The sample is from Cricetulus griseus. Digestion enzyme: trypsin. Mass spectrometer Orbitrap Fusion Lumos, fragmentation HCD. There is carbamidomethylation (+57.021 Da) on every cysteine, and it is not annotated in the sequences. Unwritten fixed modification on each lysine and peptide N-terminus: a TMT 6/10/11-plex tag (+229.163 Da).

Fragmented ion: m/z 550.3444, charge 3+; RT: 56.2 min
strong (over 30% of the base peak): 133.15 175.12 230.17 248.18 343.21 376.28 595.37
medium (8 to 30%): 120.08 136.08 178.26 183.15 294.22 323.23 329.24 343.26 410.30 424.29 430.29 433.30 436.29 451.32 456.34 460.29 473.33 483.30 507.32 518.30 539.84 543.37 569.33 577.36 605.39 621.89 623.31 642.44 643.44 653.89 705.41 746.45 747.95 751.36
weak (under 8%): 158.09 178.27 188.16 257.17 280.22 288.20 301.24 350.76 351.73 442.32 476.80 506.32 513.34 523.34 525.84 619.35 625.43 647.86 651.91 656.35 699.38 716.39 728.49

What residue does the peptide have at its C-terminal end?
Arginine, i.e. R.

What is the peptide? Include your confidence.
#1 KLFVQDLATR (99%)

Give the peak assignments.
whole tag: 230.17
y1: 175.12
b6++: 595.37
imm. F: 120.08
y4: 460.29
b3++: 424.29
b1++: 294.22
y1-NH3: 158.09
b7++: 651.91
b2++: 350.76

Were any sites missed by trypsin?
Count: 1. Location: after K1.

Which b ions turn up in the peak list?
b1, b2, b3, b6 and b7.

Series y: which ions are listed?
y1 and y4.

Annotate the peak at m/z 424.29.
That peak, m/z 424.29, is b3++: the first 3 residues (KLF), charge 2+.